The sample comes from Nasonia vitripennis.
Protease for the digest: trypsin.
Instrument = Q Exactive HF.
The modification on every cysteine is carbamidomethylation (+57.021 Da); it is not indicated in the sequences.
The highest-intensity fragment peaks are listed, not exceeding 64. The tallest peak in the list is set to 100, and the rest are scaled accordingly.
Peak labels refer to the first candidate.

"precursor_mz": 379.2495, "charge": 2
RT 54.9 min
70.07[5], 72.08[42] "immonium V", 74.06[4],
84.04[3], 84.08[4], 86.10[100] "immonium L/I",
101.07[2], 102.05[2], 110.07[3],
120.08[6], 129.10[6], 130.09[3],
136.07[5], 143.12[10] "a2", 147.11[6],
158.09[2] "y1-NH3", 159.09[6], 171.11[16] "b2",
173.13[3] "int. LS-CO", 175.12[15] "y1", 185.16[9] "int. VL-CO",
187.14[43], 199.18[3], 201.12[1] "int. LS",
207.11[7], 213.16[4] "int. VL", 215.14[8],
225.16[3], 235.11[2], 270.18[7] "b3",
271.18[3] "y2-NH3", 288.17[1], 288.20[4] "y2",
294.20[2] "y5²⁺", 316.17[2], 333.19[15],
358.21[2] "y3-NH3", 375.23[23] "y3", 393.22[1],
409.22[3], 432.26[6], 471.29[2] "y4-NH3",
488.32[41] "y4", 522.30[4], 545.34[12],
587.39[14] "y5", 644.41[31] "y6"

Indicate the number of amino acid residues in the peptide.
Length: 7 residues.

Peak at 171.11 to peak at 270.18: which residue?
A gap of 99.07 fits valine (V), residue mass 99.07.

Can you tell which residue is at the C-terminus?
Arginine (R)

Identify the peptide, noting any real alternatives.
LGVLSLR - 0.98

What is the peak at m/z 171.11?
The ion b2 accounts for m/z 171.11: the first 2 residues (LG), charge 1+.

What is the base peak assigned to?
mz=86.10; ion=immonium L/I; description=the immonium ion of leucine or isoleucine

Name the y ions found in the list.
y1, y2, y3, y4, y5 and y6.